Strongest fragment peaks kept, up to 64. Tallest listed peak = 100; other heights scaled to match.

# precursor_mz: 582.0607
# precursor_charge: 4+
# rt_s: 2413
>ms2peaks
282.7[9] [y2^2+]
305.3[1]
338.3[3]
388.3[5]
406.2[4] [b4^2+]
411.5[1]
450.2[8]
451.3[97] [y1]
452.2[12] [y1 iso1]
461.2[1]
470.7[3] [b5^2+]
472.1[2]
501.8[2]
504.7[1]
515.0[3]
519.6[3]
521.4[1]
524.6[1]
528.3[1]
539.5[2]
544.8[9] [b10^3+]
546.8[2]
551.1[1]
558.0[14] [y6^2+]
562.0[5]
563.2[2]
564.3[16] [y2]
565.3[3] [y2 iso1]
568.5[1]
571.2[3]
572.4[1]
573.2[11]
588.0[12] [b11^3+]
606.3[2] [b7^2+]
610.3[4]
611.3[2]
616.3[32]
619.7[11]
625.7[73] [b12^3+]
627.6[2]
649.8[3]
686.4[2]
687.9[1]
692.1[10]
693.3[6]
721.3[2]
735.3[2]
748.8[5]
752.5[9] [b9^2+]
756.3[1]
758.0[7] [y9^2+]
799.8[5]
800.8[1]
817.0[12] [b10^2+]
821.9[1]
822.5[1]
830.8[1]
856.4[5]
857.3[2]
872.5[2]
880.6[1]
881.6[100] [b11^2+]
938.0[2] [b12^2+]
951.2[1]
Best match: YSQK(+304.21)EDRYEEEIK(+304.21)
Probability: 0.99
PTMs: a TMTpro tag on K4 and a TMTpro tag on K13
Elemental formula: C90[13C]14H163N21[15N]4O34
Monoisotopic mass: 2324.2145 Da
Intensity explained: 70%
Cleavages seen: 7 of 12
Protein: Tropomyosin alpha-1 chain (TPM1, P09493)
Protein positions: 214-226
Protein's organism: Homo sapiens
Precursor neutral mass: 2324.214 Da
Stretches of unproven order: Y1-K4, D6-R7, Y8-E9

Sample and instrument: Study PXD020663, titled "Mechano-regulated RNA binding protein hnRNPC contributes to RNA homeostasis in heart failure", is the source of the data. Species of origin: Homo sapiens. Digestion enzyme: trypsin. Instrument used: Orbitrap Fusion Lumos. Fragmentation used: CID. Fragments were measured at unit resolution, so match them within 0.5 m/z.